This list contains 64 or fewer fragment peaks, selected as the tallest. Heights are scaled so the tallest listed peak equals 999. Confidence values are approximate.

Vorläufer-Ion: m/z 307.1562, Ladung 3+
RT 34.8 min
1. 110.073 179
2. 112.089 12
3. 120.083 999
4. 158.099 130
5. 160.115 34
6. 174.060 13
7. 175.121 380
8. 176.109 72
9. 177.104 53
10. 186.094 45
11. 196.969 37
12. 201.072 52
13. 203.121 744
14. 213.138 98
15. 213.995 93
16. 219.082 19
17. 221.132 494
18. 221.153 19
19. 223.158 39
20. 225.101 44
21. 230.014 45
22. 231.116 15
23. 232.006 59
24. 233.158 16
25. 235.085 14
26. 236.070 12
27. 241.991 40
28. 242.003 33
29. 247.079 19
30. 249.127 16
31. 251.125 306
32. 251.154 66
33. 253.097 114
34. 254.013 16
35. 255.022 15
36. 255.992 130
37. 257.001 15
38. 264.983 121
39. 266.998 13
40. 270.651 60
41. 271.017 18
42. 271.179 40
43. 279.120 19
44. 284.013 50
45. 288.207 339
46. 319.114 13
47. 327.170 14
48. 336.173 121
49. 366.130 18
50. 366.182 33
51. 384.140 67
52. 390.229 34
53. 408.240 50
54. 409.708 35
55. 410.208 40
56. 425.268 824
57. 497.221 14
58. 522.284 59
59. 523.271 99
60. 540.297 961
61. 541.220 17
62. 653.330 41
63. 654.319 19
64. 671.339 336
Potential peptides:
- TFMDHLR (99%)
PTMs: none
Intensity explained: 74%
Cleavages seen: 6 of 6
Protein's organism: Homo sapiens
Precursor neutral mass: 918.447 Da
Peak labels: 110.073 [imm. H], 112.089 [imm. R-NH3], 120.083 [imm. F], 175.121 [y1], 213.138 [y3^2+], 219.082 [internal-MD-CO], 221.132 [a2], 223.158 [internal-HL-CO], 225.101 [internal-DH-CO], 231.116 [b2-H2O], 247.079 [internal-MD], 249.127 [b2], 251.125 [internal-FM-CO], 251.154 [internal-HL], 253.097 [internal-DH], 270.651 [y4^2+], 271.179 [y2-NH3], 279.120 [internal-FM], 288.207 [y2], 327.170 [y5-H2O^2+], 336.173 [y5^2+], 366.182 [internal-DHL], 384.140 [internal-MDH], 408.240 [y3-NH3], 409.708 [y6^2+], 425.268 [y3], 497.221 [internal-MDHL], 522.284 [y4-H2O], 523.271 [y4-NH3], 540.297 [y4], 653.330 [y5-H2O], 671.339 [y5]

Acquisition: Origin (species): Homo sapiens. Enzyme: trypsin. Ions fragmented via HCD.